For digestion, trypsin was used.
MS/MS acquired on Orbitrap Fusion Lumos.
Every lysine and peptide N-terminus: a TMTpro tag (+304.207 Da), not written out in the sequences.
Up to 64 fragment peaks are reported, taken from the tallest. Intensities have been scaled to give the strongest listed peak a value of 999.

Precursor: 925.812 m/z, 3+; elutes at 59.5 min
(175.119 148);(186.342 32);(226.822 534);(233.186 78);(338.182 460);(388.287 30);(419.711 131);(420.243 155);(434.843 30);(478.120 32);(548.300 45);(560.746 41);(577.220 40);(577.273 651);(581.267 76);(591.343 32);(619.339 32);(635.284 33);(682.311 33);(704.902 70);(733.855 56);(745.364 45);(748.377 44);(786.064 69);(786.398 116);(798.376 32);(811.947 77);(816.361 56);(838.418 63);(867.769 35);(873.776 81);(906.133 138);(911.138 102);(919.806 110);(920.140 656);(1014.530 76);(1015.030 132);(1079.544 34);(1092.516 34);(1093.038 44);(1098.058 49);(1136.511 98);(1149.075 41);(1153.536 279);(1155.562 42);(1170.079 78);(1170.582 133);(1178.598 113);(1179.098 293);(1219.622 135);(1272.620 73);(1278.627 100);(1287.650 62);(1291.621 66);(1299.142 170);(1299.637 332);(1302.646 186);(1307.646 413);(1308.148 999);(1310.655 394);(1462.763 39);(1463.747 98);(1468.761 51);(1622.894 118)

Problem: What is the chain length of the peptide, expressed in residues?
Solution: The peptide has 17 residues.

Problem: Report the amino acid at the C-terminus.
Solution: It is arginine (R).

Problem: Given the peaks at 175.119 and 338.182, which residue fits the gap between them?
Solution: The distance between the peaks is 163.063, which fits the residue mass of tyrosine (Y), 163.063.

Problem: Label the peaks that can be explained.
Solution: 175.119 = y1, 338.182 = y2, 581.267 = y4, 838.418 = y6, 419.711 = y6 2+, 1153.536 = y8, 577.273 = y8 2+, 733.855 = y11 2+, 798.376 = y12 2+, 1014.530 = y13 2+, 1178.598 = y16 2+, 786.064 = y16 3+, 420.243 = b1, 548.300 = b2, 619.339 = b3, 748.377 = b4, 704.902 = b7 2+, 1622.894 = b9, 811.947 = b9 2+, 1219.622 = b15 2+, 1136.511 = y8-NH3, 1170.079 = y16-NH3 2+, 591.343 = a3, 919.806 = precursor-H2O 3+, 920.140 = precursor-NH3 3+, 786.398 = y16 3+ M+1, 1015.030 = y13 2+ M+1, 1170.582 = y16-NH3 2+ M+1, 1179.098 = y16 2+ M+1

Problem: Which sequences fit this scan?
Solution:
  DQAEKEVVDWETRNEYR (confidence 99%)